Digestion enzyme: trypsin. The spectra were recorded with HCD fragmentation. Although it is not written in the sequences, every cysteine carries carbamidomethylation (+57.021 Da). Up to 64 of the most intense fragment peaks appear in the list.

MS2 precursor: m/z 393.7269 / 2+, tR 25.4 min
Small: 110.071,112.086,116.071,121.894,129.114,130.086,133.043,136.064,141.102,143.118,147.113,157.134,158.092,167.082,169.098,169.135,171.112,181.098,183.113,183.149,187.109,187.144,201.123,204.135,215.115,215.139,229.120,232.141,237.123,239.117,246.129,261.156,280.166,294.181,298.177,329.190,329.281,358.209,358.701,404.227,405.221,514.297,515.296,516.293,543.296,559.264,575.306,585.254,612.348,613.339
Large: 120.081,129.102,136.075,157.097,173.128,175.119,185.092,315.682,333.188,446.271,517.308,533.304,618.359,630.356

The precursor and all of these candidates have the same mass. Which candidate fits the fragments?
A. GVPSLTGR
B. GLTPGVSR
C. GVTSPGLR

Option A, GVPSLTGR. Matched b and y ions stand at 8 for A, 3 for B and 4 for C.

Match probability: 99%
Fragment assignments:
112.086	immonium R-17
129.102	a2
129.114	immonium R
157.097	b2
158.092	y1-17
167.082	internal-PS-18
173.128	internal-SL-28
175.119	y1
183.113	internal-SL-18
185.092	internal-PS
187.144	internal-LT-28
201.123	internal-SL
215.115	y2-17
215.139	internal-LT
232.141	y2
280.166	internal-PSL-18
298.177	internal-PSL
315.682	y6^2
333.188	y3
446.271	y4
515.296	y5-18
533.304	y5
612.348	y6-18
630.356	y6